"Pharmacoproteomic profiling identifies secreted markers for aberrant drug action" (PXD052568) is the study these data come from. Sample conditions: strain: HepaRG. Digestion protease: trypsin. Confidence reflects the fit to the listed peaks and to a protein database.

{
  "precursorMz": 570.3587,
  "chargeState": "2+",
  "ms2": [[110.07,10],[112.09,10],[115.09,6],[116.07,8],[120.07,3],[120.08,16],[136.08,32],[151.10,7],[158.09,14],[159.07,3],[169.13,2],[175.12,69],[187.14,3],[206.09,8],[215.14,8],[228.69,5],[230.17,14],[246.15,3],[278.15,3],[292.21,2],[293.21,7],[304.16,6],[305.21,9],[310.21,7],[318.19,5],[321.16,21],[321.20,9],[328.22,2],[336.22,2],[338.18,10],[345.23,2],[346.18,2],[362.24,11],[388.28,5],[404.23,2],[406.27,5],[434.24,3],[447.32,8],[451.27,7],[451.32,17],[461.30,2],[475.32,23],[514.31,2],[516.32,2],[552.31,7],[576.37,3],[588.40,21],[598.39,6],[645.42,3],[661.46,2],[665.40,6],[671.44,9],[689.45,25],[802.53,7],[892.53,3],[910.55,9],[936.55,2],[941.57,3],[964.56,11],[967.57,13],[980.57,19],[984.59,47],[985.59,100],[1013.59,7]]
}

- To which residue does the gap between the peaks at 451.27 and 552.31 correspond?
  A gap of 101.04 fits threonine (T), residue mass 101.05.

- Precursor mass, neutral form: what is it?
  That works out to 1138.703 Da: (m/z − 1.00728) × 2.

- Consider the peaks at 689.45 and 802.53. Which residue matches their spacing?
  With a residue mass of 113.08, leucine or isoleucine (L/I) matches the gap of 113.08.

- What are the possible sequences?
  * [TMTpro]-GIITLYR 99%

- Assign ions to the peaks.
  112.09 (R-NH3 immonium); 136.08 (Y immonium); 158.09 (y1-NH3); 175.12 (y1); 305.21 (intact tag); 310.21 (int(IIT-H2O)); 321.16 (y2-NH3); 328.22 (int(IIT)); 338.18 (y2); 362.24 (b1); 434.24 (y3-NH3); 447.32 (a2); 451.27 (y3); 475.32 (b2); 552.31 (y4); 588.40 (b3); 661.46 (a4); 665.40 (y5); 671.44 (b4-H2O); 689.45 (b4); 802.53 (b5)

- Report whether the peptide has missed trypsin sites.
  None were missed.

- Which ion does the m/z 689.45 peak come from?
  It is b4 at m/z 689.45: the first 4 residues (GIIT), charge 1+.